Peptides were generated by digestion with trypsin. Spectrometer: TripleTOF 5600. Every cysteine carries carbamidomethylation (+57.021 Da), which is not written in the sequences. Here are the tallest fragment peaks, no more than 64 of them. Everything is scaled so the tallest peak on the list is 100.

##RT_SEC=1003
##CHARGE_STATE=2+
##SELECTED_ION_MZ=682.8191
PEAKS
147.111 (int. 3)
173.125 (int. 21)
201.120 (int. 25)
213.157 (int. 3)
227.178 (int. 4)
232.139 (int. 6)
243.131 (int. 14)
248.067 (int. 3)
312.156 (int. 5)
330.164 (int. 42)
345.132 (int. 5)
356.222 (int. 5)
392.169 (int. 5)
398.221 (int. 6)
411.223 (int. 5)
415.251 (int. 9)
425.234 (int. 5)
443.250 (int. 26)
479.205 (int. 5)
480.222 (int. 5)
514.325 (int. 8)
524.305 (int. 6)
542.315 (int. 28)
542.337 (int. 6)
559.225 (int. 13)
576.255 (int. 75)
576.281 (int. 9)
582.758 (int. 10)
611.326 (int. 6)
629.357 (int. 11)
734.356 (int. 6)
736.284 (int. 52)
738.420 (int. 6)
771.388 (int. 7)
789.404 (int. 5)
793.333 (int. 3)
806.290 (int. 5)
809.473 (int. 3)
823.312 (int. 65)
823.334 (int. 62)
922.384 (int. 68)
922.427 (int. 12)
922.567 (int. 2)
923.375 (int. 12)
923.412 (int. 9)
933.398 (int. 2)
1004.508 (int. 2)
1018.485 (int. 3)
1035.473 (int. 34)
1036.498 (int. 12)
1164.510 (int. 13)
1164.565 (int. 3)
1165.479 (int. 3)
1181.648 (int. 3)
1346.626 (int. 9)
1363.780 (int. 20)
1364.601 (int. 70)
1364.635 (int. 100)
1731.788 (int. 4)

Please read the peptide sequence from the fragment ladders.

Precursor at m/z 682.8191 and 2+, hence neutral mass 1363.624 Da.

y series, read from the C-terminus, beginning at water plus a proton (19.018):
y2 232.139: +213.121 = perhaps G + R, or N + V (order unknown)
y3 392.169: +160.030 = C(+57.02)
y4 479.205: +87.036 = S
y5 576.255: +97.050 = P
y6 736.284: +160.029 = C(+57.02)
y7 823.312: +87.028 = S
y8 922.384: +99.072 = V
y9 1035.473: +113.089 = L/I
y10 1164.510: +129.037 = E
The whole peptide (MH+) lies 200.12 above the last y ion, matching perhaps L/I + S, or T + V (order unknown)

b ions read from the N-terminal end; the starting point is a proton (1.007):
b2 201.120: +200.113 = perhaps L/I + S, or T + V (order unknown)
b3 330.164: +129.044 = E
b4 443.250: +113.086 = L/I
b5 542.315: +99.065 = V
b6 629.357: +87.042 = S

What the steps support is {200.113}ELVSCPSC{213.121}; they leave the rest open. Mass does not tell L from I, so L stands for either.

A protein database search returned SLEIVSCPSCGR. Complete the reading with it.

SL accounts for the 200.113 gap (calc. 200.116).
GR accounts for the 213.121 gap (calc. 213.123).
Its calculated mass is 1363.622 Da, and the precursor gives 1363.624.

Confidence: 0.99
Fragment annotation:
y2 232.139
y3 392.169
y4 479.205
y5 576.255
y6 736.284
y7 823.312
y8 922.384
y9 1035.473
y10 1164.510
y10^2 582.758
b2 201.120
b3 330.164
b4 443.250
b5 542.315
b6 629.357
y5-NH3 559.225
y7-NH3 806.290
b3-H2O 312.156
b4-H2O 425.234
b5-H2O 524.305
a2 173.125
a4 415.251
a5 514.325
internal-SC 248.067